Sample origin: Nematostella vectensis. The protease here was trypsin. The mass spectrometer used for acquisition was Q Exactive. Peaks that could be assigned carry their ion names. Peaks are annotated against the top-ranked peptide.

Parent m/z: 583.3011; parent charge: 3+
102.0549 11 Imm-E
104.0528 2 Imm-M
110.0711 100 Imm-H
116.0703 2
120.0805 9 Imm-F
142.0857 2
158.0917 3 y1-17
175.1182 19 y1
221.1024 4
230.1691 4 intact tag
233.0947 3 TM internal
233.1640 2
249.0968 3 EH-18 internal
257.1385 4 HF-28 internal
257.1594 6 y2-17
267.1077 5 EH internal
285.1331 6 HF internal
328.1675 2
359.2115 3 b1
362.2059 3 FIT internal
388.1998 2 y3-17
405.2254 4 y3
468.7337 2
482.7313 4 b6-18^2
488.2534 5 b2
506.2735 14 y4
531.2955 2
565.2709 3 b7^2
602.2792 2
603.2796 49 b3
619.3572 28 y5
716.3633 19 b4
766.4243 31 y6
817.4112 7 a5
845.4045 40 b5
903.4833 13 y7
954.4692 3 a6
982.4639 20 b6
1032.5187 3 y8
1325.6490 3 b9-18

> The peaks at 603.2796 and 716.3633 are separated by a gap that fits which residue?
Between the peaks lies a gap of 113.0837, matching leucine or isoleucine (L/I), for which the residue mass is 113.0841.

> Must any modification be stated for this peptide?
Yes, as follows: a TMT 6/10/11-plex tag on the N-terminus.

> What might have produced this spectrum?
[TMT6plex]-EEDIEHFITMVR, very strong, 99%

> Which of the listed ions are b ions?
b1, b2, b3, b4, b5, b6 and b7.

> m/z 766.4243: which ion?
The peak at m/z 766.4243 is the ion y6, which here means the last 6 residues (FITMVR), charge 1+.